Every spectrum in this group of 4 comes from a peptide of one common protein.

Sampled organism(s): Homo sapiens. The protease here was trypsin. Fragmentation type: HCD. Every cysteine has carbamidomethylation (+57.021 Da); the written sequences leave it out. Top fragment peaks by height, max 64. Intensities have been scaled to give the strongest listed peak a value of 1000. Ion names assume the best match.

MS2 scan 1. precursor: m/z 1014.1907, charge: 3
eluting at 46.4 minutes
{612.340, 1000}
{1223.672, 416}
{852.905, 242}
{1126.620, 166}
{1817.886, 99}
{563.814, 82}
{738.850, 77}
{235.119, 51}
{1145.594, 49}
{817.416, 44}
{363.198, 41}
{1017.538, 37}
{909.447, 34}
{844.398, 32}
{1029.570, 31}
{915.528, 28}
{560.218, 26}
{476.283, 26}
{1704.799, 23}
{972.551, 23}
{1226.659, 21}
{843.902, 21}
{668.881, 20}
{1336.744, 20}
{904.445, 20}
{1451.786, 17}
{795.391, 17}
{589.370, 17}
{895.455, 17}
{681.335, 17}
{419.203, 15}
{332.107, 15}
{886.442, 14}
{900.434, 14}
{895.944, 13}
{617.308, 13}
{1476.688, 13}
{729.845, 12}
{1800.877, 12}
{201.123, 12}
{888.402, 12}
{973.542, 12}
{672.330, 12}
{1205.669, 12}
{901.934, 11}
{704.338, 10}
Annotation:
y3 +STR: 363.198
y4 +I: 476.283
y5 +I: 589.370
y8 +PTQ: 915.528
y9 +G: 972.551
y10 +G: 1029.570
y11 +P: 1126.620
y11++: 563.814
y12 +P: 1223.672
y12++: 612.340
y13 +L: 1336.744
y13++: 668.881
y14 +D: 1451.786
b2 +PH: 235.119
b4 +PS: 419.203
b6 +PT: 617.308
b7 +S: 704.338
b8 +L: 817.416
b9 +S: 904.445
b10 +L: 1017.538
b11 +Q: 1145.594
b13++ +SE: 681.335
b14 +D: 1476.688
b14++: 738.850
b15++ +L: 795.391
b16 +D: 1704.799
b16++: 852.905
b17 +L: 1817.886
b17++: 909.447
y12-H2O: 1205.669
b9-H2O: 886.442
b13-H2O++: 672.330
b14-H2O++: 729.845
b16-H2O++: 843.902
b16-NH3++: 844.398
b17-NH3: 1800.877
b17-H2O++: 900.434
int. SL: 201.123
int. SED: 332.107
Likeliest peptide: PHPSPTSLSLQSEDLDLPPGGPTQIISTR
Certainty: confident

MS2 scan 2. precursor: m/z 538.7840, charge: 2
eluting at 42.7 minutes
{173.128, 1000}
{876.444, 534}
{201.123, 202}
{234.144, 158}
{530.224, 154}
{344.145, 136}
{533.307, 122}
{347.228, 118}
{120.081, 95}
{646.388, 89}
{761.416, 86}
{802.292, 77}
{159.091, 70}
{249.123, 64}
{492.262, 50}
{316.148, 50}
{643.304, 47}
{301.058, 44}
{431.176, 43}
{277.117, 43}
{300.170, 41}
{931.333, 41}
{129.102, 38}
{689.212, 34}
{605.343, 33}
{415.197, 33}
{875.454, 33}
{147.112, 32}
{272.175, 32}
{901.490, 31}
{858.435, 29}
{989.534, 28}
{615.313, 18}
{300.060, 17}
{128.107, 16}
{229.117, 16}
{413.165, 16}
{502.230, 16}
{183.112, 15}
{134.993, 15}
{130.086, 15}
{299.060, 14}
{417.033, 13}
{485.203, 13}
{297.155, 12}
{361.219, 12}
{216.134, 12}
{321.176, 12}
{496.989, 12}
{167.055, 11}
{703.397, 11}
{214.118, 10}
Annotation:
y1 +K: 147.112
y2 +S: 234.144
y3 +I: 347.228
y4 +W: 533.307
y5 +I: 646.388
y6 +N(deam): 761.416
y7 +D: 876.444
y8 +L: 989.534
b2 +SL: 201.123
b3 +D: 316.148
b4 +N(deam): 431.176
y1-H2O: 129.102
y1-NH3: 130.086
y2-H2O: 216.134
y7-H2O: 858.435
b2-H2O: 183.112
b4-H2O: 413.165
a2: 173.128
int. LD: 229.117
int. IW-CO: 272.175
int. IW: 300.170
int. LDN(deam): 344.145
int. N(deam)IW: 415.197
int. DN(deam)IW: 530.224
immonium W: 159.091
Likeliest peptide: SLDN(deam)IWISK
Certainty: confident
Probable second peptide in the scan: VNINTATPAQLMSVR (3+, m/z 538.96): b2 214.118, y3 361.219, y4 492.262, y5 605.343, y8 901.490

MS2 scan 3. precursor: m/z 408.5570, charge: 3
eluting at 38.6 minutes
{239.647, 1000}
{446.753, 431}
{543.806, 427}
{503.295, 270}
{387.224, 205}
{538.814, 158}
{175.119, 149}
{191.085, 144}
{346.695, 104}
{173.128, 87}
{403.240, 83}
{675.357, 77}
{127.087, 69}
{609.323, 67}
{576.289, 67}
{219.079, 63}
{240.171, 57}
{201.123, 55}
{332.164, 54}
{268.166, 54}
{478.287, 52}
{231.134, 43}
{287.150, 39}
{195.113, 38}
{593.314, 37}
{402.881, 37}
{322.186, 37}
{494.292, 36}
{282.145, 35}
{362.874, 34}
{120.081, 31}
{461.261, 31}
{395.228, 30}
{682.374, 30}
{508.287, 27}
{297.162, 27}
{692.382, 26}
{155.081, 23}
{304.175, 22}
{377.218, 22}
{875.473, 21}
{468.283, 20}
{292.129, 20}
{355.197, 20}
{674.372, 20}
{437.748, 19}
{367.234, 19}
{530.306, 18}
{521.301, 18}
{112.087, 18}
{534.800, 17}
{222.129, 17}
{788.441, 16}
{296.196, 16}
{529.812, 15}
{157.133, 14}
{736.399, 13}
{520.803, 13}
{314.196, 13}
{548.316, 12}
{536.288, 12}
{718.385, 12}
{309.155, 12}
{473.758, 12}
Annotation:
y1 +R: 175.119
y3 +FR: 478.287
y3++: 239.647
y4 +D: 593.314
y4++: 297.162
y5 +V: 692.382
y5++: 346.695
y6++ +I: 403.240
y7++ +S: 446.753
y8++ +L: 503.295
y9++ +A: 538.814
b2 +M(ox)A: 219.079
b3 +L: 332.164
y2-NH3: 314.196
y3-NH3: 461.261
y3-NH3++: 231.134
y4-NH3: 576.289
y5-H2O: 674.372
y5-NH3: 675.357
y6-NH3: 788.441
y7-NH3: 875.473
y7-H2O++: 437.748
y8-H2O++: 494.292
y9-H2O++: 529.812
b2-CH4SO: 155.081
b3-CH4SO: 268.166
b4-CH4SO: 355.197
b5-CH4SO: 468.283
b7-CH4SO: 682.374
a2: 191.085
parent-CH4SO+++: 387.224
parent-NH3+++: 402.881
int. LS-CO: 173.128
int. LS: 201.123
int. FR: 304.175
immonium R-NH3: 112.087
immonium F: 120.081
Likeliest peptide: M(ox)ALSIVDFRR
Certainty: confident

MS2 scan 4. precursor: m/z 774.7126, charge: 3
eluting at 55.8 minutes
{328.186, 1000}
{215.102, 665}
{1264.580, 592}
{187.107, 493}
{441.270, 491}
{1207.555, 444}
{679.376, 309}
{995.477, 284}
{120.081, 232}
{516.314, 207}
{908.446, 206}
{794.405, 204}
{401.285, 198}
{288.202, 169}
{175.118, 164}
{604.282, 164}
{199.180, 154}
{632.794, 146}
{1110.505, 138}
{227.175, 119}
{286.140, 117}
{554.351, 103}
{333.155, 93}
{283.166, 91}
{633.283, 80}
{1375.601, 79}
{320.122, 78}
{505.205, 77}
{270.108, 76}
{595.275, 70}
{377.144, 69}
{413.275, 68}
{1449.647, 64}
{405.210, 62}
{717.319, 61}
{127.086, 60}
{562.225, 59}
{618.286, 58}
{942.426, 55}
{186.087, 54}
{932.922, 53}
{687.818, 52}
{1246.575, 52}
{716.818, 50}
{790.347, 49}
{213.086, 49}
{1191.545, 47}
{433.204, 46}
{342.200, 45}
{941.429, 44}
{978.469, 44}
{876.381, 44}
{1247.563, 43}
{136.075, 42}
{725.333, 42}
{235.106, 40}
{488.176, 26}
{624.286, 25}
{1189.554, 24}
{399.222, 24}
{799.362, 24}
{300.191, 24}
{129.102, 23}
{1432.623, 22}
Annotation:
y1 +R: 175.118
y2 +L: 288.202
y3 +I: 401.285
y4 +D: 516.314
y5 +Y: 679.376
y6 +D: 794.405
y7 +N: 908.446
y8 +S: 995.477
y9 +D: 1110.505
y10 +P: 1207.555
y10++: 604.282
y11 +G: 1264.580
y11++: 632.794
y13 +GQ: 1449.647
y13++: 725.333
y17++: 941.429
b2 +DV: 215.102
b3 +I: 328.186
b4 +I: 441.270
b5 +L: 554.351
y10-H2O: 1189.554
y10-H2O++: 595.275
y11-H2O: 1246.575
y12-NH3: 1375.601
y12-H2O++: 687.818
y13-NH3: 1432.623
y13-NH3++: 716.818
y14-NH3++: 790.347
y16-NH3++: 876.381
y17-NH3++: 932.922
a2: 187.107
a3: 300.191
a4: 413.275
int. GQ: 186.087
int. II-CO: 199.180
int. PD: 213.086
int. II: 227.175
int. GPD: 270.108
int. LGD: 286.140
int. GDF: 320.122
int. FGQ: 333.155
int. DIL: 342.200
int. GDFG: 377.144
int. ILGD: 399.222
int. LGDF: 433.204
immonium F: 120.081
immonium Y: 136.075
y13-NH3++ iso1: 717.319
Likeliest peptide: DVIILGDFGQGPDSNDYDILR
Certainty: confident

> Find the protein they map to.
Endonuclease/exonuclease/phosphatase family domain-containing protein 1 (EEPD1, Q7L9B9).

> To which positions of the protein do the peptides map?
MALSIVDFRR (157-166), PHPSPTSLSLQSEDLDLPPGGPTQIISTR (217-245), DVIILGDFGQGPDSNDYDILR (442-462), SLDNIWISK (488-496).

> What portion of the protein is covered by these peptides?
Coverage: 69 of 569 residues, 12%.